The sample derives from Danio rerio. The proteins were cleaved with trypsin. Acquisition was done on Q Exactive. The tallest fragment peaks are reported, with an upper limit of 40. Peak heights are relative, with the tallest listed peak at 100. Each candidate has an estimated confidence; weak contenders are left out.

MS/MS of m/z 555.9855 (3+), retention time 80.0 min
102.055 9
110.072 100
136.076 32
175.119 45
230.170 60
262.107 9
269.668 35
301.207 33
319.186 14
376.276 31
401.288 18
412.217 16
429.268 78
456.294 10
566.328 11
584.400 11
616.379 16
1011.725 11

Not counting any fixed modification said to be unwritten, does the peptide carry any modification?
Yes, it is modified: a TMT 6/10/11-plex tag on the N-terminus.

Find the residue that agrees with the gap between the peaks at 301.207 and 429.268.
The distance between the peaks is 128.061, which fits the residue mass of glutamine (Q), 128.059.

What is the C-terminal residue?
Arginine, symbol R.

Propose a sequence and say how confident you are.
(+229.16)-AQHAADIITDLLR
ID confidence: high

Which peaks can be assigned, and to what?
110.072: H immonium
175.119: y1
230.170: intact tag
301.207: b1
319.186: b4(2+)
401.288: y3
412.217: b6(2+)
429.268: b2
566.328: b3

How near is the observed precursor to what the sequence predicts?
By calculation the m/z is 555.9877, which means an error of -3.9 ppm.

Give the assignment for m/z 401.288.
The identity of the m/z 401.288 peak is y3: the last 3 residues (LLR), charge 1+.

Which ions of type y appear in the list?
y1 and y3.

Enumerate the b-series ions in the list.
b1, b2, b3, b4 and b6.